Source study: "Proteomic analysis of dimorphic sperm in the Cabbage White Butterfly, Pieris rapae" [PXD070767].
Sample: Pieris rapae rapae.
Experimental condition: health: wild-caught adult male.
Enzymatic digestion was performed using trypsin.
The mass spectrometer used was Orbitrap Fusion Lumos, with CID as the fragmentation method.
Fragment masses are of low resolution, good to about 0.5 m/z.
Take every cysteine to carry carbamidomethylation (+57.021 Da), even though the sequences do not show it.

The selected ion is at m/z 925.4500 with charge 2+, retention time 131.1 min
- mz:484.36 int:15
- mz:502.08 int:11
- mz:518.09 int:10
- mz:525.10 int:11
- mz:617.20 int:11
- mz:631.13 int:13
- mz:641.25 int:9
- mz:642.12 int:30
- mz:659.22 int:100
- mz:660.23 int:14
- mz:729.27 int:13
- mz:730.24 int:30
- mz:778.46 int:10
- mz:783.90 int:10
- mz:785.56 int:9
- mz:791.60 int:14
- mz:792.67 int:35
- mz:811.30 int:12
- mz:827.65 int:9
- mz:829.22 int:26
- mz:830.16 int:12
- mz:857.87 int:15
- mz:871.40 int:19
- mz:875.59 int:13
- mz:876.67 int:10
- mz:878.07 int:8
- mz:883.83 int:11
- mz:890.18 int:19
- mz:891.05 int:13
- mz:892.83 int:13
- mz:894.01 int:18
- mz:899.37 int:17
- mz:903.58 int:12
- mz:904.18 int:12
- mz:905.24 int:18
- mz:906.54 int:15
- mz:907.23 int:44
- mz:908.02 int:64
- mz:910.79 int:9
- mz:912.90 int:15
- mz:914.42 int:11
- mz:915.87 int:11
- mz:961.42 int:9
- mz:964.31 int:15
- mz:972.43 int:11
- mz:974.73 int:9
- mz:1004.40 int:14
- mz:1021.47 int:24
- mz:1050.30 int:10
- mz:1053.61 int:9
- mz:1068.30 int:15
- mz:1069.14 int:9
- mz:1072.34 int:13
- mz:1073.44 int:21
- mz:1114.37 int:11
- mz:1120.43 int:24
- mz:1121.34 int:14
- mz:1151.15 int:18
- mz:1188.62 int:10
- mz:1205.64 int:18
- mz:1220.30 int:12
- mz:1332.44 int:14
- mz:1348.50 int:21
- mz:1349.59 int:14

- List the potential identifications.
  {"[Acetyl]-MNTIDIVNEFLDDLR": "99%"}

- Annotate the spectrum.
  b4+ 502.08, y4+ 518.09, b5+ 617.20, y5+ 631.13, b6+ 730.24, y6+ 778.46, b7-H2O+ 811.30, b7+ 829.22, b7+ isotope 830.16, y7+ 907.23, y8+ 1021.47, b9+ 1072.34, y9+ 1120.43, y9+ isotope 1121.34, b11+ 1332.44, y11+ 1348.50, y11+ isotope 1349.59

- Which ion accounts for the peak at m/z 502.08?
  At m/z 502.08 the ion is b4+, which denotes the first 4 residues (MNTI), charge 1+.